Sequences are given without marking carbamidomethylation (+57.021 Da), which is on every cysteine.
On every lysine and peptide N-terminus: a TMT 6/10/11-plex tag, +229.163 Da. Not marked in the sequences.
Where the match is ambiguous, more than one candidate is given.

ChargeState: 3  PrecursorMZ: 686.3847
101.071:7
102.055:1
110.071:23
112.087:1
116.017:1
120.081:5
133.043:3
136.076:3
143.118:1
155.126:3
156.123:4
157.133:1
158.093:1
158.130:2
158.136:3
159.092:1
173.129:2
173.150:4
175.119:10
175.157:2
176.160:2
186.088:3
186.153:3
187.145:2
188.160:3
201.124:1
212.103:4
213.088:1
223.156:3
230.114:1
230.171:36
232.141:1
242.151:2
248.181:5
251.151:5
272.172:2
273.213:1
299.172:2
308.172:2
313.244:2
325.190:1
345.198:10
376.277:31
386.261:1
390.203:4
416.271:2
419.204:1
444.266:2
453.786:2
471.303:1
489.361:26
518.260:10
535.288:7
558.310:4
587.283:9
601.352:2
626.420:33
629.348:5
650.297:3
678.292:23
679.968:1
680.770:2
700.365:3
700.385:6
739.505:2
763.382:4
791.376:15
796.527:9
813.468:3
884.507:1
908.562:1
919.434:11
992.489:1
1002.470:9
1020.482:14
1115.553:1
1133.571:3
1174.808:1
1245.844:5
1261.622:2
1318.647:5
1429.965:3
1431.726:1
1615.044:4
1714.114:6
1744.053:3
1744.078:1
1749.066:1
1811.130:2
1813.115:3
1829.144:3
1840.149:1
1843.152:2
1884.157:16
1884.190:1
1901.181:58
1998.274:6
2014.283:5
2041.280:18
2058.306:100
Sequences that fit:
* CQCLQTLQGIHLK | confident, 99%
Formula: C83[13C]8H155N23[15N]2O24S2
Calculated mass: 2056.1327 Da
Share of listed intensity explained: 42%
Bonds covered: 12 of 12
Neutral mass: 2056.132 Da
Residues whose order the peaks leave open: none
Interpreted peaks:
230.171  intact tag
626.420  y3
376.277  y1
489.361  y2
678.292  b3
110.071  immonium H
791.376  b4
1020.482  b6
919.434  b5
518.260  b2
1002.470  b6-H2O
796.527  y5
101.071  immonium Q
1318.647  b9
390.203  b1
763.382  a4
650.297  a3
133.043  immonium C(cam)
1133.571  b7
1261.622  b8
308.172  int GIH
299.172  int LQG
739.505  y4
992.489  a6
1431.726  b10
1115.553  b7-H2O

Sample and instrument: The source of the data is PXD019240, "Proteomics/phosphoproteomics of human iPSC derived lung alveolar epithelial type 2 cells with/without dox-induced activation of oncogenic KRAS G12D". The analysed material came from Homo sapiens. Sample details: strain: iPSC line with NKX2-1 GFP and SFTPC tdTomato reporters; material: iPSC-derived alveolar epithelial type 2 cells; genotype: doxycycline-inducible KRAS G12D in AAVS1; extract: whole proteome; tmt mix: doxycycline vs vehicle. Proteins were cut into peptides with trypsin. Instrument of acquisition: Q Exactive HF-X. Peaks come from MaxQuant's processed lists, in which most multiply charged fragments are given as 1+.